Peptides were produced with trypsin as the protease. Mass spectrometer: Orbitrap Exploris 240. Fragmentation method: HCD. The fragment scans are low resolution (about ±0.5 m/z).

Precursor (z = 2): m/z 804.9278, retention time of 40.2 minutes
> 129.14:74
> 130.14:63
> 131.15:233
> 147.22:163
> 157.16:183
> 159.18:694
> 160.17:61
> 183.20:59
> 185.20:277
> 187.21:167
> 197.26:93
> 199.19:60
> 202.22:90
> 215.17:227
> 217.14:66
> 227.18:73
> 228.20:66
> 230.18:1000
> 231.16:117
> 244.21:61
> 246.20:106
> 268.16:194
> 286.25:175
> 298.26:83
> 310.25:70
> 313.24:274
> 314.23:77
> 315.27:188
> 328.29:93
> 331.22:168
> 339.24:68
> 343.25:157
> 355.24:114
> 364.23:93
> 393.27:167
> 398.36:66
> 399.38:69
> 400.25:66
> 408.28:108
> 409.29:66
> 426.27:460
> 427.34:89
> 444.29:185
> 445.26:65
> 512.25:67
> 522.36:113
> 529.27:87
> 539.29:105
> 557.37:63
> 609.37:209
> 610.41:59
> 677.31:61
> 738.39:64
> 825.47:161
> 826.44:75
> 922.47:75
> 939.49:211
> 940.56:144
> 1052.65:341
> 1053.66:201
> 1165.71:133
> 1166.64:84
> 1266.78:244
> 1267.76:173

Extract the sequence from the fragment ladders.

The 2+ precursor at m/z 804.9278 corresponds to a neutral mass of 1607.841 Da.

Take water plus a proton (19.018) as the start and read the y series from the C-terminus:
y1 147.22: +128.20 = K/Q
y2 246.20: +98.98 = V
y3 393.27: +147.07 = F
y4 522.36: +129.09 = E
y5 609.37: +87.01 = S
y6 738.39: +129.02 = E
y7 825.47: +87.08 = S
y8 939.49: +114.02 = N
y9 1052.65: +113.16 = L/I
y10 1165.71: +113.06 = L/I
y11 1266.78: +101.07 = T
MH+ - last y ion: 342.07 = a gap (could be R + W, in either order)

b ladder as read from the N-terminus, with a proton (1.007) as the base:
b2 159.18: +158.17 = a gap (could be A + S, or G + T, in either order)
b3 230.18: +71.00 = A
b4 343.25: +113.07 = L/I
b5 444.29: +101.04 = T
b6 557.37: +113.08 = L/I

Putting the steps together: <158.17>ALTLLNSESEFV(K/Q). This is not a full sequence. L = Leu or Ile.

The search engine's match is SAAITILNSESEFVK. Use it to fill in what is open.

Gap 158.17 -> SA (158.069)
Calculated mass 1607.841 Da; observed 1607.841 Da.

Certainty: 99%
Peaks accounted for: y1 = 147.22, y2 = 246.20, y3 = 393.27, y4 = 522.36, y5 = 609.37, y6 = 738.39, y7 = 825.47, y8 = 939.49, y9 = 1052.65, y10 = 1165.71, y11 = 1266.78, b2 = 159.18, b3 = 230.18, b4 = 343.25, b5 = 444.29, b6 = 557.37, y1-H2O = 129.14, y8-NH3 = 922.47, b5-H2O = 426.27, b6-H2O = 539.29, a2 = 131.15, a3 = 202.22, a4 = 315.27, b5-H2O 13C = 427.34, b5 13C = 445.26, y5 13C = 610.41, y7 13C = 826.44, y8 13C = 940.56, y9 13C = 1053.66, y10 13C = 1166.64, y11 13C = 1267.76